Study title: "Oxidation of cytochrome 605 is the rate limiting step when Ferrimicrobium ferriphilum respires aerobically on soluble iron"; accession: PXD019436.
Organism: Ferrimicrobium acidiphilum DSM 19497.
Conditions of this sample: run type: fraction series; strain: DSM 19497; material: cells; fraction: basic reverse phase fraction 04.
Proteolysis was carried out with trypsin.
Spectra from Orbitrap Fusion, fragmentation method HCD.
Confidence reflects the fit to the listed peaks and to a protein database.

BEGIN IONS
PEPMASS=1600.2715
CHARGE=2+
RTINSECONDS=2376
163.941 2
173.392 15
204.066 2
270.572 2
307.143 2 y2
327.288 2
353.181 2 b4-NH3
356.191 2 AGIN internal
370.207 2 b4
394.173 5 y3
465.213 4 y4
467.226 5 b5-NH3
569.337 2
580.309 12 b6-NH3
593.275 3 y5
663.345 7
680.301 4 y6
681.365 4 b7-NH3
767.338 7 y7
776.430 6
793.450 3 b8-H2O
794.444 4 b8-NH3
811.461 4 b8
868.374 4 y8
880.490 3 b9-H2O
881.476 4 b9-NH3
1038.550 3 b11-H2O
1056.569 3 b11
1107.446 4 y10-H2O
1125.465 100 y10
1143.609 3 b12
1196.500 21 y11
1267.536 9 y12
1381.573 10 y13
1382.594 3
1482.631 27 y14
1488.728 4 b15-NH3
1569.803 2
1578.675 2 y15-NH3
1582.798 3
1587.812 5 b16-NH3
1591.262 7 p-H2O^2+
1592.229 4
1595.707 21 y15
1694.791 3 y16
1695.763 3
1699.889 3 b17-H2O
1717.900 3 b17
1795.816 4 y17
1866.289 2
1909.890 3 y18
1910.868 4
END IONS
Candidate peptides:
  QAGINITLSSASFNTVITNAAPC(+57.02)TSSQASC(+57.02)K: confident
Modifications: carbamidomethylation on C23 and carbamidomethylation on C30
Precursor mass error: -0.0 ppm
Bonds covered: 20 of 30
From protein: Periplasmic oligopeptide-binding protein (oppA, A0A0D8FXN5)
Protein positions: 489-519
Protein's organism: Ferrimicrobium acidiphilum